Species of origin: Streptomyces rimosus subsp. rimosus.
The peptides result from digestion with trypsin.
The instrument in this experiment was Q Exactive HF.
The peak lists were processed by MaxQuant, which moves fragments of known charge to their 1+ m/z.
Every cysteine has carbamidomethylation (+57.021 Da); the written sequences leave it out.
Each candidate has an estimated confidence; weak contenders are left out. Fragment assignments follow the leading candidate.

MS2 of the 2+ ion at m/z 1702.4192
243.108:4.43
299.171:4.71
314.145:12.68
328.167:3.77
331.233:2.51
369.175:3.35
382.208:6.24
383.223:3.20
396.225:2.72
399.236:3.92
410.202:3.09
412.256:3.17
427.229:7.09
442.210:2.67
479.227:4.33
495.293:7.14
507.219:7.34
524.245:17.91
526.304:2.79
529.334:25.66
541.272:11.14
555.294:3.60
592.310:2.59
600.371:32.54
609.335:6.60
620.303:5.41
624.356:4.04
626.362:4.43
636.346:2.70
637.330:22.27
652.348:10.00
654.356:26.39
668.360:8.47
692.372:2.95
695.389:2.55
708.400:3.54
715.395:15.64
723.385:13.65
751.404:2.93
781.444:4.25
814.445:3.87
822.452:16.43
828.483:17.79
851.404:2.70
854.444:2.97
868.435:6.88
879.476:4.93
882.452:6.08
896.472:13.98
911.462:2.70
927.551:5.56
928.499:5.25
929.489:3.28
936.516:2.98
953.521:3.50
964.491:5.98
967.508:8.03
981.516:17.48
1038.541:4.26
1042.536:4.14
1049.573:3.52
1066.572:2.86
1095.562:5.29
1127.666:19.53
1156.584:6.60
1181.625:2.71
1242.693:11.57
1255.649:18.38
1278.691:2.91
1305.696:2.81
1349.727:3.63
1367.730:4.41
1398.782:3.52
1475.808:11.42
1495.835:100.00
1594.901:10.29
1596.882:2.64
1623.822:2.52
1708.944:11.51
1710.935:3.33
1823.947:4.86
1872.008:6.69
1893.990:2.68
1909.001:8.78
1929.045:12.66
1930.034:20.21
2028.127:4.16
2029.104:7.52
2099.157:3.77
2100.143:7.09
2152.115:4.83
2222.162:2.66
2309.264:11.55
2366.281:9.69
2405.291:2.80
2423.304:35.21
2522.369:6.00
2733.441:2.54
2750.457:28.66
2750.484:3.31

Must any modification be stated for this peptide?
None to report.

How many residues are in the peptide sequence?
It has 35 residues.

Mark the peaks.
y15 (1495.835), y25 (2423.304), y6 (600.371), b7 (654.356), y5 (529.334), b7-NH3 (637.330), y19+i (1930.034), y11 (1127.666), b6-NH3 (524.245), y8 (828.483), b10 (981.516), y7 (715.395), b4 (314.145), y19 (1929.045), y12 (1242.693), y23 (2309.264), y17 (1708.944), b16 (1475.808), b6 (541.272), y16 (1594.901), y24 (2366.281), b20 (1909.001), y21+i (2100.143), b5 (427.229), y18 (1872.008), b9 (882.452), y26 (2522.369), b10-NH3 (964.491), y9 (927.551), b12 (1095.562), internal AIN (299.171), a7 (626.362), b3 (243.108), b11 (1038.541), a5 (399.236), internal PMV (328.167), y21 (2099.157), y14 (1398.782), a10 (953.521), internal PGVD (369.175), y28 (2750.484), internal AINL (412.256), b5-NH3 (410.202), y18(2+) (936.516), b8 (751.404), b14 (1305.696), y25-H2O (2405.291), b7-H2O (636.346), internal PMVGG (442.210), y28-NH3 (2733.441), y3 (331.233)

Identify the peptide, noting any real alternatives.
GGQAINLPMVGGPIAVGYNVPGVDSLVLDAPTLAK
Chance of being right: 99%

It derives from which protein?
Phosphate-binding protein (pstS1, A0ABY3Z5U7), residues 127 to 161.

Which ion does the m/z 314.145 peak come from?
At m/z 314.145 the ion is b4, which denotes the first 4 residues (GGQA), charge 1+.

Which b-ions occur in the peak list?
b3, b4, b5, b6, b7, b8, b9, b10, b11, b12, b14, b16 and b20.